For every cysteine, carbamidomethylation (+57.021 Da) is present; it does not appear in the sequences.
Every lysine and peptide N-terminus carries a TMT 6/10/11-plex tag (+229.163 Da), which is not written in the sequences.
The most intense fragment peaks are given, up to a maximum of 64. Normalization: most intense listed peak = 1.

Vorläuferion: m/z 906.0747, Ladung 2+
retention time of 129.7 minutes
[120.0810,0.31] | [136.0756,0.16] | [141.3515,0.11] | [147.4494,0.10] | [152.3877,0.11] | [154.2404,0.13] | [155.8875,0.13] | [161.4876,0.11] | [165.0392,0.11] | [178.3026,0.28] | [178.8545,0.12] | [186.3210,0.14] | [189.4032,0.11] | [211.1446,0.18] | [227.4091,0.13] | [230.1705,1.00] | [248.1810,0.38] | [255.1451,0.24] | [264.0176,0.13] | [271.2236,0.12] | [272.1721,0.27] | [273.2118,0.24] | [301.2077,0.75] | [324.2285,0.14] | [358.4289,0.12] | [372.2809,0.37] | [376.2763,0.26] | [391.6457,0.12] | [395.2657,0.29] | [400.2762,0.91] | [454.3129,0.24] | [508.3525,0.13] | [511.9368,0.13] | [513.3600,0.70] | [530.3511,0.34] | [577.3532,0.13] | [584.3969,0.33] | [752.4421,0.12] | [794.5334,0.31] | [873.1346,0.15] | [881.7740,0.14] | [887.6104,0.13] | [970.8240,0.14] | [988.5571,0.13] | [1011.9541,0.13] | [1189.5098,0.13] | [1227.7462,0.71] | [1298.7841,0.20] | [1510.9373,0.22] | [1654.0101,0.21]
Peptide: AVLAPLIALVYSVPR, good
Molecular formula: C84[13C]4H148N19[15N]O20; Calculated monoisotopic mass: 1810.1283 Da; Error: +3.6 ppm; Bond coverage: 6 of 14; Source protein: Thioredoxin-related transmembrane protein 2 (Tmx2, Q9D710); Neutral mass: 1810.135 Da
Assigned peaks: 136.0756 -> Y immonium; 211.1446 -> int PL; 230.1705 -> tag ion; 255.1451 -> y2-NH3; 272.1721 -> y2; 273.2118 -> a1; 301.2077 -> b1; 324.2285 -> int PLI; 372.2809 -> a2; 395.2657 -> int LAPL; 400.2762 -> b2; 508.3525 -> int PLIAL; 513.3600 -> b3; 584.3969 -> b4; 794.5334 -> b6; 1227.7462 -> y11; 1298.7841 -> y12; 1510.9373 -> y14

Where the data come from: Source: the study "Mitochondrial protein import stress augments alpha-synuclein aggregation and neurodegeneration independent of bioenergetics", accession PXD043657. The sample under study is from Mus musculus. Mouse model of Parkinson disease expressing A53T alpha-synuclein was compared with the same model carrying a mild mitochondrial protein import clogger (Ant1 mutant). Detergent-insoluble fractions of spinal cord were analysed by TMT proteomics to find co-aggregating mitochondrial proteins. Experimental condition: material: spinal cord, Triton X-100 insoluble fraction; extract: 0.5% Triton X-100 insoluble fraction. Enzyme: trypsin. Data were collected on Orbitrap Fusion Lumos.